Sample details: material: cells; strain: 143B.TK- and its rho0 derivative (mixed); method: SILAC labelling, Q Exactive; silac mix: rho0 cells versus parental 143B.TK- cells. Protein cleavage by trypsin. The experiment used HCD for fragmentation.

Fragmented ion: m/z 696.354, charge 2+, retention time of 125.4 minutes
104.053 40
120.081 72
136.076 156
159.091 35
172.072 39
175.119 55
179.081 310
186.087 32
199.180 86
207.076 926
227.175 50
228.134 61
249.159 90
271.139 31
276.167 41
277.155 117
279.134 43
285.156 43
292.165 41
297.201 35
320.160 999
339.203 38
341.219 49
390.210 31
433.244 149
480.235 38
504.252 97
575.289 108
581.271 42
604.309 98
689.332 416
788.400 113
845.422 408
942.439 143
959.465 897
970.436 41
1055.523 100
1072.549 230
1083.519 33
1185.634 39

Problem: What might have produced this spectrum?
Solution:
* [Carbamyl]-YLINGVNANNTR (near certain, 99%)

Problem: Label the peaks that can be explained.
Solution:
- 136.076: immonium Y
- 172.072: int. NG
- 175.119: y1
- 179.081: a1
- 186.087: int. NA
- 199.180: int. LI-CO
- 207.076: b1
- 227.175: int. LI
- 228.134: int. IN
- 271.139: int. NGV
- 276.167: y2
- 285.156: int. ING
- 292.165: a2
- 320.160: b2
- 341.219: int. LIN
- 390.210: y3
- 433.244: b3
- 480.235: y9(2+)
- 504.252: y4
- 575.289: y5
- 604.309: b5
- 689.332: y6
- 788.400: y7
- 845.422: y8
- 942.439: y9-NH3
- 959.465: y9
- 1055.523: y10-NH3
- 1072.549: y10
- 1185.634: y11

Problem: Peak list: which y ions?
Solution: y1, y2, y3, y4, y5, y6, y7, y8, y9, y10 and y11.

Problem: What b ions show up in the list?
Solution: b1, b2, b3 and b5.